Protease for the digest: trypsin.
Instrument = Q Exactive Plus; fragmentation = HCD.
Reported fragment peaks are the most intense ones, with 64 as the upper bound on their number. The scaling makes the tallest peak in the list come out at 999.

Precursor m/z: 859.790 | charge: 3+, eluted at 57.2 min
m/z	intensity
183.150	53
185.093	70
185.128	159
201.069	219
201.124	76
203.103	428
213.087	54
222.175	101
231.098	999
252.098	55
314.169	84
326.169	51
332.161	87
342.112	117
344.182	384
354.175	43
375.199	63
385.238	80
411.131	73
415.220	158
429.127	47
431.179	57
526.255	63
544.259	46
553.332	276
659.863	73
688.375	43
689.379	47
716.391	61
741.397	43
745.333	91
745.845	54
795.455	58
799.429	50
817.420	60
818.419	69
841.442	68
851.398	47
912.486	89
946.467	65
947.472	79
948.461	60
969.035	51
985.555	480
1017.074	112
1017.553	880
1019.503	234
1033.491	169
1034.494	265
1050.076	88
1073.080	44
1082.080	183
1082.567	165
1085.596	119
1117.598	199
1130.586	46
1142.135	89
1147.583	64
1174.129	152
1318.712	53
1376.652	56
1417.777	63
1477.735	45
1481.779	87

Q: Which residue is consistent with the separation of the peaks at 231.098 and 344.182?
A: The gap comes to 113.084. The residue that fits is leucine or isoleucine (L/I), residue mass 113.084.

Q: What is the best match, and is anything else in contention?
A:
  TELAEPIAIR[Label:13C(6)]PTSETVM[Oxidation]YPAYAK[Label:2H(4)]: 0.99

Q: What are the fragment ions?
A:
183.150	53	?
185.093	70	?
185.128	159	internal LA
201.069	219	?
201.124	76	internal TV
203.103	428	a2
213.087	54	b2-H2O
222.175	101	y2
231.098	999	b2
252.098	55	?
314.169	84	?
326.169	51	b3-H2O
332.161	87	internal YPA
342.112	117	?
344.182	384	b3
354.175	43	?
375.199	63	?
385.238	80	y3
411.131	73	?
415.220	158	b4
429.127	47	?
431.179	57	?
526.255	63	b5-H2O
544.259	46	b5
553.332	276	y5
659.863	73	?
688.375	43	?
689.379	47	?
716.391	61	y6
741.397	43	?
745.333	91	?
745.845	54	?
795.455	58	?
799.429	50	b15-H2O(2+)
817.420	60	?
818.419	69	?
841.442	68	?
851.398	47	?
912.486	89	y16(2+)
946.467	65	?
947.472	79	?
948.461	60	?
969.035	51	y17(2+)
985.555	480	y18-CH4SO(2+)
1017.074	112	?
1017.553	880	y18(2+)
1019.503	234	?
1033.491	169	?
1034.494	265	?
1050.076	88	y19-CH4SO(2+)
1073.080	44	y19-H2O(2+)
1082.080	183	y19(2+)
1082.567	165	?
1085.596	119	y20-CH4SO(2+)
1117.598	199	y20(2+)
1130.586	46	?
1142.135	89	y21-CH4SO(2+)
1147.583	64	?
1174.129	152	y21(2+)
1318.712	53	?
1376.652	56	?
1417.777	63	?
1477.735	45	y13
1481.779	87	?

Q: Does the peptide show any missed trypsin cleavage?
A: No missed sites.

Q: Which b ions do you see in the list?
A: b2, b3, b4 and b5.